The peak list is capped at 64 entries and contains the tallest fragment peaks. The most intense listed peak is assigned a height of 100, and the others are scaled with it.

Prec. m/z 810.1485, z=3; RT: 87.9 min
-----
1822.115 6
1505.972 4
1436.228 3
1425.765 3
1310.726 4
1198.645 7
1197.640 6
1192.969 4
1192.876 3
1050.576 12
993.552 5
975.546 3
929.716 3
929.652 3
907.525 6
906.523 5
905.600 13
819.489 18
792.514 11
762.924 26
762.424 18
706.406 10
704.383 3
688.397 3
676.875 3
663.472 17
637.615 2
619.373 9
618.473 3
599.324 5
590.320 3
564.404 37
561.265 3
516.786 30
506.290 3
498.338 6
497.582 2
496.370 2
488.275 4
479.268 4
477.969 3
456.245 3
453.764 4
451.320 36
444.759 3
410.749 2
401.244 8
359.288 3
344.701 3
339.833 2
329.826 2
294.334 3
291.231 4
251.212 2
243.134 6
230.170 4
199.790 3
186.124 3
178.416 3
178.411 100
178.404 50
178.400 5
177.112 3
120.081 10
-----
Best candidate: (+304.21)-SNLSLSSGFLNVLEVLK(+304.21)
Confidence: 0.99
Mods: a TMTpro tag on the N-terminus and a TMTpro tag on K17 | Monoisotopic mass: 2427.4234 Da | Error: +0.1 ppm | Backbone bonds with an ion: 14 of 16 | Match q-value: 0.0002 | Taxon: Homo sapiens | Order taken from the database: S1-N2, N11-V12
Assigned peaks: 120.081 (immonium F), 451.320 (y1), 456.245 (int NVLE), 488.275 (b2-H2O), 506.290 (b2), 564.404 (y2), 619.373 (b3), 663.472 (y3), 688.397 (b4-H2O), 706.406 (b4), 792.514 (y4), 819.489 (b5), 905.600 (y5), 906.523 (b6), 907.525 (b6 isotope), 975.546 (b7-H2O), 993.552 (b7), 1050.576 (b8), 1197.640 (b9), 1198.645 (b9 isotope), 1310.726 (b10)

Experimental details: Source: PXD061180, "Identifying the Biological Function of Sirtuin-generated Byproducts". Species sampled: Homo sapiens. Experimental condition: strain: HCT116; material: cell lysate; extract: soluble fraction after 48-58 °C heat gradient; multiplexed treatments: water control, O-acetyl-ADP-ribose, ADP-ribose, nicotinamide, NAD, AMP (1 mM each). Protein digestion was performed with trypsin. Instrument: Orbitrap Fusion Lumos; fragmentation: HCD.